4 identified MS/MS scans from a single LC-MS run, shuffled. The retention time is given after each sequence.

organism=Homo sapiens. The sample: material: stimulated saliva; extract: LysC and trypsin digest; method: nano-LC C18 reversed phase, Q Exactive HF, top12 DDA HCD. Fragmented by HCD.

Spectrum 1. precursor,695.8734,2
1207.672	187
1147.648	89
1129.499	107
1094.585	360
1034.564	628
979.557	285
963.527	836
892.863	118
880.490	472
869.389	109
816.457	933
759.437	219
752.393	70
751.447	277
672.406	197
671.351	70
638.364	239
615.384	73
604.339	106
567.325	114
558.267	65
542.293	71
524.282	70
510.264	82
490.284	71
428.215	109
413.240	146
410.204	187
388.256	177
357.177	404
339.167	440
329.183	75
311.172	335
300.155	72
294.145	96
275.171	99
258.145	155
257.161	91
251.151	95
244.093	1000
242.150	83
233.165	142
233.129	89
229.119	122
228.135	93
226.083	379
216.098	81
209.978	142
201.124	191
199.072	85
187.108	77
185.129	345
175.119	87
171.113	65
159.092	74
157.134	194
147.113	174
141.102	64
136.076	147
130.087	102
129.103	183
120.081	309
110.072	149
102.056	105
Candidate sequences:
1) ENIAFGSGGGLLQK (99%)
Annotation:
mz,ion
147.11,y1+
275.17,y2+
388.26,y3+
615.38,y6+
672.41,y7+
759.44,y8+
816.46,y9+
963.53,y10+
1034.56,y11+
1147.65,y12+
244.09,b2+
357.18,b3+
428.22,b4+
129.10,y1-H2O+
130.09,y1-NH3+
257.16,y2-H2O+
258.15,y2-NH3+
226.08,b2-H2O+
339.17,b3-H2O+
410.20,b4-H2O+
102.06,a1+
216.10,a2+
329.18,a3+
157.13,internal-IA-CO
171.11,internal-GL
185.13,internal-IA
228.14,internal-NI
242.15,internal-LQ
120.08,F immonium
Recorded at 108.5 min

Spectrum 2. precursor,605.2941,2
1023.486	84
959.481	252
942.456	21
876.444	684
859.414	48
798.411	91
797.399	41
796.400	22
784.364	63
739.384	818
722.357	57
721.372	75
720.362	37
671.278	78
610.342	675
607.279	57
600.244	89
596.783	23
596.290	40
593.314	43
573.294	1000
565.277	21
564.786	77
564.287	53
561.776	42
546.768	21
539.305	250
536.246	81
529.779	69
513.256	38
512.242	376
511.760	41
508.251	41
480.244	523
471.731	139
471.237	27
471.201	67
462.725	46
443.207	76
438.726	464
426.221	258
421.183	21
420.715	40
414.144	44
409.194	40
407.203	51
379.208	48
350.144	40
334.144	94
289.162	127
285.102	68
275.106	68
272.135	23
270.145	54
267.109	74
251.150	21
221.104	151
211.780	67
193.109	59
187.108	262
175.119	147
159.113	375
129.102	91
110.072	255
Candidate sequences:
1) SVM[Oxidation]HEALHNR (99%)
Annotation:
mz,ion
175.12,y1+
289.16,y2+
426.22,y3+
539.31,y4+
610.34,y5+
739.38,y6+
876.44,y7+
438.73,y7++
1023.49,y8+
512.24,y8++
561.78,y9++
187.11,b2+
334.14,b3+
471.20,b4+
600.24,b5+
671.28,b6+
784.36,b7+
272.14,y2-NH3+
409.19,y3-NH3+
593.31,y5-NH3+
721.37,y6-H2O+
722.36,y6-NH3+
859.41,y7-NH3+
959.48,y8-CH4SO+
480.24,y8-CH4SO++
529.78,y9-CH4SO++
270.15,b3-CH4SO+
407.20,b4-CH4SO+
536.25,b5-CH4SO+
607.28,b6-CH4SO+
159.11,a2+
443.21,a4+
573.29,p-CH4SO++
596.29,p-H2O++
596.78,p-NH3++
251.15,internal-LH
267.11,internal-HE
285.10,internal-M[Oxidation]H
414.14,internal-M[Oxidation]HE
110.07,H immonium
Recorded at 16.3 min

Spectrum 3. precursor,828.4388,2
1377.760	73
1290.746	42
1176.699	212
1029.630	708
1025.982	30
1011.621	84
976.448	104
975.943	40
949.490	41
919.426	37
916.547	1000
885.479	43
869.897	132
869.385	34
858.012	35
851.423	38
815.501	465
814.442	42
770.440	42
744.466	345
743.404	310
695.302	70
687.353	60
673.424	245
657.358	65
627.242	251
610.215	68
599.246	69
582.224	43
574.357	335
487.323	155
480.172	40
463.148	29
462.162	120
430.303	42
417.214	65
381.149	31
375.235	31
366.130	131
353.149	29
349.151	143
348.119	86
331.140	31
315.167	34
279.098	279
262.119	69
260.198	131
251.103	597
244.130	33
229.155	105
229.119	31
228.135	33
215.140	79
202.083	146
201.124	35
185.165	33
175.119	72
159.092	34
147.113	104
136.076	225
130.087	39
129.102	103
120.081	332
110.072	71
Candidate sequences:
1) DYSNFLTAAVSGGIIK (99%)
Annotation:
mz,ion
147.11,y1+
260.20,y2+
430.30,y4+
487.32,y5+
574.36,y6+
673.42,y7+
744.47,y8+
815.50,y9+
916.55,y10+
1029.63,y11+
1176.70,y12+
1290.75,y13+
279.10,b2+
366.13,b3+
480.17,b4+
627.24,b5+
129.10,y1-H2O+
130.09,y1-NH3+
1011.62,y11-H2O+
348.12,b3-H2O+
462.16,b4-H2O+
463.15,b4-NH3+
610.22,b5-NH3+
251.10,a2+
599.25,a5+
202.08,internal-SN
215.14,internal-LT
228.14,internal-GGI
244.13,internal-TAA
262.12,internal-NF
315.17,internal-AVSG
331.14,internal-SNF-H2O
349.15,internal-SNF
120.08,F immonium
136.08,Y immonium
Recorded at 144.3 min

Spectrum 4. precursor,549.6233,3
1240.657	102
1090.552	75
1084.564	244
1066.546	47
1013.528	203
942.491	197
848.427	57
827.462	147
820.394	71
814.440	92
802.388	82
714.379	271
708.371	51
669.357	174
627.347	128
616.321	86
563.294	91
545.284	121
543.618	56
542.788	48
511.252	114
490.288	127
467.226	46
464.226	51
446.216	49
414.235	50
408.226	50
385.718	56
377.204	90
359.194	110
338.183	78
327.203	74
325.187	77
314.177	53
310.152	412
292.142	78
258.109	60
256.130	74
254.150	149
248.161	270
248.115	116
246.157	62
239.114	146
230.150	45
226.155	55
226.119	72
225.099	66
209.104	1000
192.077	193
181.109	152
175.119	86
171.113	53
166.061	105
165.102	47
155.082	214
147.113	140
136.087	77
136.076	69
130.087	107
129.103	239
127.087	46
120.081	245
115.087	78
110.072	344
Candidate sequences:
1) AHTPGVAADLSHIETK (99%)
Annotation:
mz,ion
147.11,y1+
248.16,y2+
377.20,y3+
490.29,y4+
627.35,y5+
314.18,y5++
714.38,y6+
827.46,y7+
414.24,y7++
942.49,y8+
1013.53,y9+
1084.56,y10+
542.79,y10++
1240.66,y12+
669.36,y13++
209.10,b2+
310.15,b3+
464.23,b5+
563.29,b6+
820.39,b9+
129.10,y1-H2O+
130.09,y1-NH3+
230.15,y2-H2O+
359.19,y3-H2O+
1066.55,y10-H2O+
292.14,b3-H2O+
446.22,b5-H2O+
545.28,b6-H2O+
616.32,b7-H2O+
802.39,b9-H2O+
181.11,a2+
543.62,p-H2O+++
127.09,internal-PG-CO
155.08,internal-PG
171.11,internal-VA
225.10,internal-SH
239.11,internal-HT
254.15,internal-PGV
256.13,internal-TPG
258.11,internal-AAD
325.19,internal-PGVA
338.18,internal-LSH
467.23,internal-SHIE
511.25,internal-PGVAAD
110.07,H immonium
Recorded at 70.8 min